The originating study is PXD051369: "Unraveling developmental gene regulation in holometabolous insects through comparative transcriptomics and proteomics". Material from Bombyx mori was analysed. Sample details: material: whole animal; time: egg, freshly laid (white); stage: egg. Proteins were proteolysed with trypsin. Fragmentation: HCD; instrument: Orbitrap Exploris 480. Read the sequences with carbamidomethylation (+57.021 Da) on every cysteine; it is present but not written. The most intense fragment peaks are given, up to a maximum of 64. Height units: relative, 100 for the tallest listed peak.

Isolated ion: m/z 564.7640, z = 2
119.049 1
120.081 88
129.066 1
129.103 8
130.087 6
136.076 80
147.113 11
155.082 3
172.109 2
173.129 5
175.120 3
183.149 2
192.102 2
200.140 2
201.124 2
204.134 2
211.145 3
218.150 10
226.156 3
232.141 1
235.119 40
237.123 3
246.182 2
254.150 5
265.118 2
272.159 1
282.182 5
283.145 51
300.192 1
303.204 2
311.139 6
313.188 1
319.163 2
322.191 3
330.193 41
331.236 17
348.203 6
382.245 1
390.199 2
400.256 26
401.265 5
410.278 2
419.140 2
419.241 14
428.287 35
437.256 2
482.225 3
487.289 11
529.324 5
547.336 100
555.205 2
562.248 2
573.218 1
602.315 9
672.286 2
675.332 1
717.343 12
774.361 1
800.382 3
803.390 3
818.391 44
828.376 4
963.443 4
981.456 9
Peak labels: y1 +K at 147.11 | y2 +V at 246.18 | y3 +G at 303.20 | y4 +P at 400.26 | y5 +S at 487.29 | y6 +D at 602.32 | y7 +D at 717.34 | y8 +T at 818.39 | y9 +Y at 981.46 | b2 +FY at 311.14 | y1-H2O at 129.10 | y1-NH3 at 130.09 | y4-H2O at 382.25 | y8-H2O at 800.38 | y9-H2O at 963.44 | y9-H2O 2+ at 482.23 | a2 at 283.15 | int(PG) at 155.08 | int(YT-CO) at 237.12 | int(PGV) at 254.15 | int(YT) at 265.12 | int(TDDS) at 419.14 | F immonium at 120.08 | Y immonium at 136.08
Best match: FYTDDSPGVK (very strong)
Modified residues: none
Chemical formula: C51H73N11O18
Mass error: -0.1 ppm
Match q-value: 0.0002
Protein match: Protein transport protein Sec61 subunit beta (733070, Q2F5L5)
Location: 59-68
Taxon: Bombyx mori